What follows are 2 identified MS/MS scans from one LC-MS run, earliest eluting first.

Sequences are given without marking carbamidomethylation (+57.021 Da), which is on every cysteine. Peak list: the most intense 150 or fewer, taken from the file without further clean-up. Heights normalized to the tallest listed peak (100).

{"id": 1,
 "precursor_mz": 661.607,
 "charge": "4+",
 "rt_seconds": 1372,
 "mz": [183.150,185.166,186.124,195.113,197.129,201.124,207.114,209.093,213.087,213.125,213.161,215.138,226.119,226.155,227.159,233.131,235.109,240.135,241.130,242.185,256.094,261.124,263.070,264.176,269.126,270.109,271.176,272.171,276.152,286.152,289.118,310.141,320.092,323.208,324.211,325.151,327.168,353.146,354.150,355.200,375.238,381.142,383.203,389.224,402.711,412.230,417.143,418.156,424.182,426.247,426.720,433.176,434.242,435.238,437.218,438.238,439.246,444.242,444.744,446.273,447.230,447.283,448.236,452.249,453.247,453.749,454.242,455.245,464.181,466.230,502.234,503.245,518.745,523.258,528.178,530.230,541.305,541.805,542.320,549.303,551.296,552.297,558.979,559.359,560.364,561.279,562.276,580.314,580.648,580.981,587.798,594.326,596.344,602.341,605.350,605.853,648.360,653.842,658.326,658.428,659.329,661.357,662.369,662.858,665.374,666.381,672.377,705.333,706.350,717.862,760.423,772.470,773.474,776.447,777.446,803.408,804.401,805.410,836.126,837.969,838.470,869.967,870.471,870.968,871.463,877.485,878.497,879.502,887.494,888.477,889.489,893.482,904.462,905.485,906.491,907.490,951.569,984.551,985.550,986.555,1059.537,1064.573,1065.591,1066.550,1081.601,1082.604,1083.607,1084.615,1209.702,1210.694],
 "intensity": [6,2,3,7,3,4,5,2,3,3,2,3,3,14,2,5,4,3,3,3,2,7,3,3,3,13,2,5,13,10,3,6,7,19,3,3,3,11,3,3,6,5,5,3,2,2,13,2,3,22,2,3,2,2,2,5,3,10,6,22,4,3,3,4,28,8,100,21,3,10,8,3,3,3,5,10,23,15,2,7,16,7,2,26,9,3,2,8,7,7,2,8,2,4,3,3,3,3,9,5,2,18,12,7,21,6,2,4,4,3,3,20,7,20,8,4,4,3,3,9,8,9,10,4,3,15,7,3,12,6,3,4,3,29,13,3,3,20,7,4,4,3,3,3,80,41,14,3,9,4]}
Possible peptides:
* REPAPPKEPGDM[Oxidation]IKPPDNVLASLR: 99%
Elemental formula: C115H191N33O36S
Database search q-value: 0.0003
Protein: Putative periplasmic serine endoprotease DegP-like (htrA, A0A0K2GGK4)
Precursor neutral mass: 2642.399 Da
Residues whose order the peaks leave open: R1-E2, P6-K7, P9-D11, M12-I13, S22-R24
Peak assignments: [(185.17, "internal VL-CO"), (195.11, "internal PP"), (201.12, "internal SL"), (213.09, "internal PD"), (213.16, "internal VL"), (226.16, "internal PK"), (227.16, "internal PK 13C"), (242.19, "internal IK"), (263.07, "internal DM[Oxidation]"), (269.13, "b2-NH3"), (270.11, "internal PGD"), (271.18, "y2-NH3"), (276.15, "b5(2+)"), (286.15, "b2"), (310.14, "internal PPD"), (320.09, "internal GDM[Oxidation]"), (323.21, "internal PPK"), (324.21, "internal PPK 13C"), (355.20, "internal PKE"), (375.24, "y3"), (383.20, "b3"), (389.22, "internal M[Oxidation]IK"), (417.14, "internal PGDM[Oxidation]"), (424.18, "internal PPDN"), (426.25, "a4"), (433.18, "internal GDM[Oxidation]I"), (437.22, "b4-NH3"), (438.24, "internal KPPD"), (444.24, "b8-H2O(2+)"), (444.74, "b8-H2O(2+) 13C"), (446.27, "y4"), (452.25, "internal PPKE"), (453.25, "b8(2+)"), (453.75, "b8(2+) 13C"), (454.24, "b4"), (455.25, "b4 13C"), (530.23, "internal PGDM[Oxidation]I"), (541.31, "y10(2+)"), (541.81, "y10(2+) 13C"), (549.30, "internal PPKEP"), (551.30, "b5"), (552.30, "b5 13C"), (559.36, "y5"), (560.36, "y5 13C"), (580.31, "y16(3+)"), (580.65, "y16(3+) 13C"), (580.98, "y16(3+) 13C2"), (587.80, "b11(2+)"), (596.34, "y11-H2O(2+)"), (605.35, "y11(2+)"), (605.85, "y11(2+) 13C"), (658.33, "internal PGDM[Oxidation]IK"), (658.43, "y6"), (659.33, "internal PGDM[Oxidation]IK 13C"), (717.86, "b13(2+)"), (772.47, "y7"), (773.47, "y7 13C"), (776.45, "b7"), (777.45, "b7 13C"), (837.97, "y16-CH4SO(2+)"), (838.47, "y16-CH4SO(2+) 13C"), (869.97, "y16(2+)"), (870.47, "y16(2+) 13C"), (870.97, "y16(2+) 13C2"), (871.46, "y16(2+) 13C3"), (887.49, "y8"), (905.49, "b8"), (906.49, "b8 13C"), (907.49, "b8 13C2"), (984.55, "y9"), (985.55, "y9 13C"), (986.56, "y9 13C2"), (1064.57, "y10-NH3"), (1081.60, "y10"), (1082.60, "y10 13C"), (1083.61, "y10 13C2"), (1084.62, "y10 13C3"), (1209.70, "y11")]

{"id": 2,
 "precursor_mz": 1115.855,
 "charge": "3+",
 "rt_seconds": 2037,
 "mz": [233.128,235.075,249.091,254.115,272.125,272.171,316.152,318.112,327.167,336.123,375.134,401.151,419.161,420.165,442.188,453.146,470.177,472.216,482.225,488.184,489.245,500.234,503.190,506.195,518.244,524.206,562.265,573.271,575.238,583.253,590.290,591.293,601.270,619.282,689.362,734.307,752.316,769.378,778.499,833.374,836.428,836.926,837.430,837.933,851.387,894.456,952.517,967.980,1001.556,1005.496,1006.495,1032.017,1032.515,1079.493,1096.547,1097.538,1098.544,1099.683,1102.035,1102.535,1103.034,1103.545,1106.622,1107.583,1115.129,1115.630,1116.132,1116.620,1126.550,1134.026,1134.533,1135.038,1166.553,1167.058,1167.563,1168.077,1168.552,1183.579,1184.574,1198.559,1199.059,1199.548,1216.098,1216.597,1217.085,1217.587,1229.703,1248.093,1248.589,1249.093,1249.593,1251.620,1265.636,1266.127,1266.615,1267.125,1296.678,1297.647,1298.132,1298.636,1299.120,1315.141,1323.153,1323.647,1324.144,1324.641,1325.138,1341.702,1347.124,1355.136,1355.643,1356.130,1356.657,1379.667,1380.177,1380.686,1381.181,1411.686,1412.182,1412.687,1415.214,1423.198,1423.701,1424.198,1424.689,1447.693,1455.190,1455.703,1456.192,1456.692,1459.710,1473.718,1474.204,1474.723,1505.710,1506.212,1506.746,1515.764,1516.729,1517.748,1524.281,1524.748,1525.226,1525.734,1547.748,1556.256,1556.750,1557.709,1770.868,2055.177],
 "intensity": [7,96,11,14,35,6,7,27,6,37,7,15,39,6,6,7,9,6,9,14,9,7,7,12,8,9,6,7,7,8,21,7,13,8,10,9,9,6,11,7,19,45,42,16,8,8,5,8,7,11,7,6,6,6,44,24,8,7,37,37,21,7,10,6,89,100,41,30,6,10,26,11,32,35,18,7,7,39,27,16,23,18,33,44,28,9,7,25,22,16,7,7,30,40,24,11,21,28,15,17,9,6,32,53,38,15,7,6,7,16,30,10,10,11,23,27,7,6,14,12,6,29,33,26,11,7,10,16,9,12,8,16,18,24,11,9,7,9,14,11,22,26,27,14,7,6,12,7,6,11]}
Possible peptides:
* SM[Oxidation]TTSLDVVEGM[Oxidation]QFDRGYISPYFVTNAER: 99%
Elemental formula: C145H221N37O50S2
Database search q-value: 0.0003
Protein: Chaperonin GroEL (groEL, A0A0K2G9S5)
Precursor neutral mass: 3344.543 Da
Residues whose order the peaks leave open: S1-M2, G11-M12, P21-Y22, N26-R29
Peak assignments: [(235.08, "b2"), (249.09, "internal M[Oxidation]T"), (272.13, "b3-CH4SO"), (316.15, "internal SLD"), (318.11, "b3-H2O"), (336.12, "b3"), (419.16, "b4-H2O"), (420.17, "b4-H2O 13C"), (472.22, "y4-NH3"), (489.25, "y4"), (506.20, "b5-H2O"), (524.21, "b5"), (573.27, "y5-NH3"), (590.29, "y5"), (591.29, "y5 13C"), (619.28, "b6-H2O"), (689.36, "y6"), (734.31, "b7-H2O"), (752.32, "b7"), (833.37, "b8-H2O"), (836.43, "y7"), (836.93, "y14(2+)"), (837.43, "y14(2+) 13C"), (837.93, "y14(2+) 13C2"), (851.39, "b8"), (894.46, "y15(2+)"), (967.98, "y16(2+)"), (1032.02, "y17(2+)"), (1032.52, "y17(2+) 13C"), (1079.49, "b10"), (1096.55, "y9"), (1102.04, "y19-CH4SO(2+)"), (1102.54, "y19-CH4SO(2+) 13C"), (1103.03, "y19-CH4SO(2+) 13C2"), (1103.55, "y19-CH4SO(2+) 13C3"), (1134.03, "y19(2+)"), (1134.53, "y19(2+) 13C"), (1135.04, "y19(2+) 13C2"), (1166.55, "y10-NH3"), (1167.56, "y10-NH3 13C"), (1183.58, "y10"), (1184.57, "y10 13C"), (1198.56, "y20(2+)"), (1199.06, "y20(2+) 13C"), (1216.10, "y21-CH4SO(2+)"), (1216.60, "y21-CH4SO(2+) 13C"), (1248.09, "y21(2+)"), (1248.59, "y21(2+) 13C"), (1249.09, "y21(2+) 13C2"), (1249.59, "y21(2+) 13C3"), (1296.68, "y11"), (1297.65, "y22(2+)"), (1355.14, "y23(2+)"), (1355.64, "y23(2+) 13C"), (1411.69, "y24(2+)"), (1412.18, "y24(2+) 13C"), (1412.69, "y24(2+) 13C2"), (1423.20, "y25-CH4SO(2+)"), (1423.70, "y25-CH4SO(2+) 13C"), (1424.20, "y25-CH4SO(2+) 13C2"), (1424.69, "y25-CH4SO(2+) 13C3"), (1455.19, "y25(2+)"), (1455.70, "y25(2+) 13C"), (1459.71, "y12"), (1473.72, "y26-CH4SO(2+)"), (1505.71, "y26(2+)"), (1506.21, "y26(2+) 13C"), (1516.73, "y13"), (1547.75, "y27-NH3(2+)"), (1556.26, "y27(2+)"), (1556.75, "y27(2+) 13C"), (1770.87, "y15-NH3")]

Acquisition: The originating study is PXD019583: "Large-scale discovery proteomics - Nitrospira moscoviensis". The analysed material came from Nitrospira moscoviensis. Sample details: strain: M-1; genome: NZ_CP011801.1; material: cells; medium: NOB mineral salts medium with nitrite; setting: membrane bioreactor, steady state; extract: membrane protein fraction (DDM solubilised). Digestion protease: trypsin. Note that the instrument was Q Exactive.